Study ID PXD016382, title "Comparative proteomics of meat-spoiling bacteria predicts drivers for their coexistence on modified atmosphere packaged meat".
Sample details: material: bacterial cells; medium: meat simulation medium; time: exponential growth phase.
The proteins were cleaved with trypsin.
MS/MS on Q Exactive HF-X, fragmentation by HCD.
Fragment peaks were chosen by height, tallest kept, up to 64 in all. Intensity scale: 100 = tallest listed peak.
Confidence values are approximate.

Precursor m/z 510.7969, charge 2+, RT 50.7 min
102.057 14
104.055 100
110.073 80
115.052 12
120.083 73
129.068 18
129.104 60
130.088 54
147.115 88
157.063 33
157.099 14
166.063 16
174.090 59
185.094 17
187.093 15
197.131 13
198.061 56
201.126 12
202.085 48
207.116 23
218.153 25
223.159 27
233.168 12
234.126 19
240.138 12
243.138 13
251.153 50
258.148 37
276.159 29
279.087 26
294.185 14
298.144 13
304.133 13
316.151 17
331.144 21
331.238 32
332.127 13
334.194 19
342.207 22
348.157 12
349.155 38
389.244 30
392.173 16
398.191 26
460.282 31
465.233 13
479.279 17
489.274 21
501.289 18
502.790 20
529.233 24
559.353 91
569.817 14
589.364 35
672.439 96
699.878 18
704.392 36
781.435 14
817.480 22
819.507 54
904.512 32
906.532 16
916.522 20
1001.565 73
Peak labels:
* 147.115 = y1
* 218.153 = y2
* 331.238 = y3
* 460.282 = y4
* 559.353 = y5
* 672.439 = y6
* 819.507 = y7
* 202.085 = b2
* 349.155 = b3
* 129.104 = y1-H2O
* 130.088 = y1-NH3
* 201.126 = y2-NH3
* 331.144 = b3-H2O
* 332.127 = b3-NH3
* 174.090 = a2
* 342.207 = int IVE
* 489.274 = int FIVE
* 102.057 = imm. E
* 120.083 = imm. F
Proposed peptide: NSFIVELAK
Reliability: 0.99
PTMs: none
Elemental formula: C47H77N11O14
Theoretical neutral mass: 1019.5651 Da
Explained intensity: 42%
Bonds covered: 7 of 8
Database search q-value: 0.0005
Protein: Capsular biosynthesis protein (CKN69_01935, A0A7Z8G6P2)
Position in protein: 325-333
Taxon: Carnobacterium divergens
Measured neutral mass: 1019.579 Da
Order taken from the database: N1-S2
Another precursor seems to contribute: M[Oxidation]MLHPSIDSLLEK (3+), giving y2 276.159, b2 279.087, y3 389.244, b3 392.173, b4 529.233, y5 589.364, y6 704.392, y7 817.480, y8 904.512, y9 1001.565